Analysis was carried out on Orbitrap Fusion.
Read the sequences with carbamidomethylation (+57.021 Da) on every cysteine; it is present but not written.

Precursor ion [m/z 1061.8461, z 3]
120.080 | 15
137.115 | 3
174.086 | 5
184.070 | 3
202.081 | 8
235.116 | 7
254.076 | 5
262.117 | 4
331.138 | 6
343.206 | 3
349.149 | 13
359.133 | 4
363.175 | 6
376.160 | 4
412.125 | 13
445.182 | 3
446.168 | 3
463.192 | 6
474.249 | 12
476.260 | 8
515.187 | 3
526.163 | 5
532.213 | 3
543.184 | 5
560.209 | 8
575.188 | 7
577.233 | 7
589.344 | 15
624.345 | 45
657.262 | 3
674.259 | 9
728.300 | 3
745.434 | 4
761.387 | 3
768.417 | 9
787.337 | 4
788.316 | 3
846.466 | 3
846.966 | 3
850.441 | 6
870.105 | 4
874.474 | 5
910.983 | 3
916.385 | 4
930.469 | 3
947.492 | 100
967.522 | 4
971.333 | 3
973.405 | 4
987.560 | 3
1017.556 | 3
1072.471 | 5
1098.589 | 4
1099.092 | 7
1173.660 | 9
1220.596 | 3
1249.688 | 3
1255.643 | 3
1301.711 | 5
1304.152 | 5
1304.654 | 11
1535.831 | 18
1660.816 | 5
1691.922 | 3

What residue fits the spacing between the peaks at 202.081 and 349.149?
The separation is 147.068, consistent with phenylalanine (F) at residue mass 147.068.

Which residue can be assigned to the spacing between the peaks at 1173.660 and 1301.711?
A gap of 128.051 fits glutamine (Q), residue mass 128.059.

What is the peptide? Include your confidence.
{"NSFNNPAY[+79.9663]YVLEGVPHQLLPPEPPSPAR": 0.95, "NSFNNPAYY[+79.9663]VLEGVPHQLLPPEPPSPAR": 0.05}
Positional isomers that this scan does not fully resolve.

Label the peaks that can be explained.
120.080 (F immonium) | 174.086 (a2) | 184.070 (b2-H2O) | 202.081 (b2) | 235.116 (int. PH) | 262.117 (int. FN) | 331.138 (b3-H2O) | 343.206 (y3) | 349.149 (b3) | 363.175 (int. PHQ) | 376.160 (int. FNN) | 412.125 (int. PAY[+79.9663]) | 445.182 (b4-H2O) | 446.168 (b4-NH3) | 463.192 (b4) | 474.249 (y9++) | 476.260 (int. PHQL) | 526.163 (int. NPAY[+79.9663]) | 560.209 (b5-NH3) | 575.188 (int. PAY[+79.9663]Y) | 577.233 (b5) | 589.344 (int. PHQLL) | 624.345 (y6) | 657.262 (b6-NH3) | 674.259 (int. PAY[+79.9663]YV) | 728.300 (b7-NH3) | 768.417 (y14++) | 787.337 (int. PAY[+79.9663]YVL) | 846.466 (y16++) | 846.966 (y16++ isotope) | 850.441 (y8) | 910.983 (y17++) | 930.469 (y9-NH3) | 947.492 (y9) | 967.522 (y18++) | 971.333 (b8-NH3) | 1098.589 (y20++) | 1099.092 (y20++ isotope) | 1173.660 (y11) | 1301.711 (y12) | 1304.152 (y23++) | 1304.654 (y23++ isotope) | 1535.831 (y14) | 1691.922 (y16)

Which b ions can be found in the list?
b2, b3, b4 and b5.